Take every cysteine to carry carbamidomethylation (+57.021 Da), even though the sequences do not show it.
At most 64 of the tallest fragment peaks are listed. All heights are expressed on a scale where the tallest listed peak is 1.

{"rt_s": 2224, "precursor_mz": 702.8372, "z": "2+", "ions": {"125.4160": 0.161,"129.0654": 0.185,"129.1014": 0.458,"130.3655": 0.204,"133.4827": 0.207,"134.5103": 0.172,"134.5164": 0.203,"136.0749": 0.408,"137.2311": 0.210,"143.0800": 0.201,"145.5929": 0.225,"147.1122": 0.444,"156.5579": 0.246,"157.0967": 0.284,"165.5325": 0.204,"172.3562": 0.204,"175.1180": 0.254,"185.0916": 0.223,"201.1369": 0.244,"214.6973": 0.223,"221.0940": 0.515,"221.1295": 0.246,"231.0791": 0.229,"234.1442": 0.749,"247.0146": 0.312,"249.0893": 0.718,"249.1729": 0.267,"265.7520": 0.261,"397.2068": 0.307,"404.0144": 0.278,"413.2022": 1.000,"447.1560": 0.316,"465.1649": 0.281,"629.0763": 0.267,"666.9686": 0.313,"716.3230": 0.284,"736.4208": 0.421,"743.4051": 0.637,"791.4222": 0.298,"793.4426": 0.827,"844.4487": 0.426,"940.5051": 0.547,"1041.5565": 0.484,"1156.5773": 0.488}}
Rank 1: M[+15.9949]TDTFGP[+15.9949]IIYSK
Confidence: medium, 70%
Alternatives: nothing close
Observed mass: 1403.660 Da
Identified fragments: 129.10 y1-H2O; 136.07 imm Y; 147.11 y1; 185.09 b2-CH4SO; 221.09 a2; 231.08 b2-H2O; 234.14 y2; 249.09 b2; 397.21 y3; 447.16 b4-H2O; 465.16 b4; 736.42 y6; 793.44 y7; 940.51 y8; 1041.56 y9; 1156.58 y10

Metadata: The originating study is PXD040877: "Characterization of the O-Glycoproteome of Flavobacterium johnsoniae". Sampled organism(s): Flavobacterium johnsoniae UW101. Experimental condition: strain: UW101; extract: SDS-PAGE gel bands, trypsin digest. Cleaved with trypsin. The instrument used was Orbitrap Fusion Lumos.